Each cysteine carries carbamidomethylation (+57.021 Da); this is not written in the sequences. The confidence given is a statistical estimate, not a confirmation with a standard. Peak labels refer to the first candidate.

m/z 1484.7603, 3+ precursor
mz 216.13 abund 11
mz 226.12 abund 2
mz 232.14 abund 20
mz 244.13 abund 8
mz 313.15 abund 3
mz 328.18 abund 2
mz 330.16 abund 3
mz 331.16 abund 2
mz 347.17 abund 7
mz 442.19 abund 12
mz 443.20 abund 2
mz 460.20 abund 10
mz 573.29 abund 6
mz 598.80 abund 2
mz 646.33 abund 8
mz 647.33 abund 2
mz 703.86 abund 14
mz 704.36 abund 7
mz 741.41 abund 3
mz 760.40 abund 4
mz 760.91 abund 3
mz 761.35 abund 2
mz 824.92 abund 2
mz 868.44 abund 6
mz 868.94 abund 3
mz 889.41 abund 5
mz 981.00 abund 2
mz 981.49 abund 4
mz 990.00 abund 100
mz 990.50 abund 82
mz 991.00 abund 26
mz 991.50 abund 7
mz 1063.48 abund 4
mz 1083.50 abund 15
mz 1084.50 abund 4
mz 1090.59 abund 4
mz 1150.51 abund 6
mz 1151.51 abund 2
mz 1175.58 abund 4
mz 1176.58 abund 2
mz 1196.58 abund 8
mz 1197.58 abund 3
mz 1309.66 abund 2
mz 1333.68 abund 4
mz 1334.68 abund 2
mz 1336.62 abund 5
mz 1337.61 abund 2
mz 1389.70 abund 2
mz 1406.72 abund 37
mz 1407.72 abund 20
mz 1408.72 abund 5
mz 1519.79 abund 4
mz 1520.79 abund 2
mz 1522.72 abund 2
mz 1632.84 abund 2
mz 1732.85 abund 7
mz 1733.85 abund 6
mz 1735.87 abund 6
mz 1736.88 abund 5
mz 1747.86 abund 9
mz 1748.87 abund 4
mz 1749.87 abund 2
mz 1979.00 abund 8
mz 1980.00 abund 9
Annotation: -
Suggested sequence: no reliable match

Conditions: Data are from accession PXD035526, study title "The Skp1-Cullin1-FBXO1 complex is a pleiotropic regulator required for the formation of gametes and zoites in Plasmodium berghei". The sample derives from Plasmodium berghei anka. Sample details: strain: ANKA; extract: anti-HA co-immunoprecipitation. The fragment scans are low resolution (about ±0.5 m/z).